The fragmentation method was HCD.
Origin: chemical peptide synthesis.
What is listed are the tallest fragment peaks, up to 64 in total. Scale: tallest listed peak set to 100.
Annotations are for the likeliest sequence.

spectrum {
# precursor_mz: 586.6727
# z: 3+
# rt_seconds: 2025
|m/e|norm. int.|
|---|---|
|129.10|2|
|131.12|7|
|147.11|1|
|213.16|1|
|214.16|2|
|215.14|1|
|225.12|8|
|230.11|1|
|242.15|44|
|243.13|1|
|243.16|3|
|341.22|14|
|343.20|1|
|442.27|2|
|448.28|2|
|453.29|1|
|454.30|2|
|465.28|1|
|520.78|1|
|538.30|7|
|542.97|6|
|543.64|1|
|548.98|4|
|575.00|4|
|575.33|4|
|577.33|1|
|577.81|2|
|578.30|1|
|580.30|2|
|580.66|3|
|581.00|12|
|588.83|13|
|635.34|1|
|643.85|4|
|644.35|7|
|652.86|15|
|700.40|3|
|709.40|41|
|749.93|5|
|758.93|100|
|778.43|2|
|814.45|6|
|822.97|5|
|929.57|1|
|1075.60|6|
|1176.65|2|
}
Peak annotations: y1 +K 147.11, y4 +IST 448.28, y7 +SKD 778.43, y10 +PTV 1075.60, y10++ 538.30, y11 +T 1176.65, y11++ 588.83, y12++ +Q 652.86, y13++ +L 709.40, y14++ +V 758.93, y15++ +Q 822.97, y15+++ 548.98, b2 +LQ 242.15, b3 +V 341.22, b4 +L 454.30, y1-H2O 129.10, y12-H2O++ 643.85, y12-NH3++ 644.35, y13-H2O++ 700.40, y14-H2O++ 749.93, y15-NH3++ 814.45, b2-NH3 225.12, a2 214.16, precursor-NH3+++ 581.00, internal VL 213.16, internal QT 230.11, internal LQT 343.20, internal VLQT 442.27
Leading candidate: LQVLQTPTVSKDISTK [0.99]
Elemental formula: C77H136N20O26
Precursor mass error: +1.6 ppm
Intensity explained: 88%
Measured neutral mass: 1756.996 Da